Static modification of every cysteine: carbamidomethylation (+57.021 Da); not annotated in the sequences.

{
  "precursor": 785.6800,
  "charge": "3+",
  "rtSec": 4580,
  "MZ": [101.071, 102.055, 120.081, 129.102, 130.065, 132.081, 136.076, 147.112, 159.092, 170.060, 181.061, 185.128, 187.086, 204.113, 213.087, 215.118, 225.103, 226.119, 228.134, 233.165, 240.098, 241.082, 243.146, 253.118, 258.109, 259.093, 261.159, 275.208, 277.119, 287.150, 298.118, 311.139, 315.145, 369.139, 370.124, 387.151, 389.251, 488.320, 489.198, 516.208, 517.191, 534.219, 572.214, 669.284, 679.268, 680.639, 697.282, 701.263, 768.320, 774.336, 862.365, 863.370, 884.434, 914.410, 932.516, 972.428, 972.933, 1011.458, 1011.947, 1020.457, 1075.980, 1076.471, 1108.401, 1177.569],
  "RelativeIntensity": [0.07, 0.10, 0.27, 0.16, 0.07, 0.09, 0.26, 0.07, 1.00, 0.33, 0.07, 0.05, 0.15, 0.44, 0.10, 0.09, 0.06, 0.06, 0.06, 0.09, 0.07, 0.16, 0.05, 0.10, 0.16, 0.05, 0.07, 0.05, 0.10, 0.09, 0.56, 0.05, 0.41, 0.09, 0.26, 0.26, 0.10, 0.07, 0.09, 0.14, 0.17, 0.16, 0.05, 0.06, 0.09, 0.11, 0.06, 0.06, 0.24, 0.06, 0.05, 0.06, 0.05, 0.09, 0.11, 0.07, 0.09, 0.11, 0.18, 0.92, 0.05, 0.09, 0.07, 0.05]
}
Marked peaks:
147.112 → y1 +K
275.208 → y2 +K
389.251 → y3 +N
488.320 → y4 +V
932.516 → y9
914.410 → y16 2+
1020.457 → y18 2+ +PD
680.639 → y18 3+
315.145 → b2 +WQ
129.102 → y1-H2O
1011.458 → y18-H2O 2+
1011.947 → y18-NH3 2+
1075.980 → y19-NH3 2+
298.118 → b2-NH3
287.150 → a2
213.087 → internal-PD
226.119 → internal-QP
241.082 → internal-EE-H2O
243.146 → internal-NK
259.093 → internal-EE
701.263 → internal-PDTEEE
101.071 → imm Q
102.055 → imm E
136.076 → imm Y
159.092 → imm W
Best candidate: WQPDTEEEYEDSSGNVVNKK at M+1
Confidence in the match: 90%
Close rivals: none
Explained intensity: 52%; Bonds covered: 7 of 19; Protein match: Splicing factor 3A subunit 3 (SF3A3, Q12874); Species: Homo sapiens; Neutral mass: 2354.018 Da (M+1 peak); Order taken from the database: W1-Q2, P3-D4, T5-D11, S12-V16

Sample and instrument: Species of origin: Homo sapiens. Conditions of this sample: material: prostate tissue, formalin-fixed paraffin-embedded; method: Super-SILAC spike-in standard, SAX fractionation, Q Exactive; extract: whole cell protein extract, FASP digest. The peptides result from digestion with trypsin. The spectra were recorded with HCD fragmentation.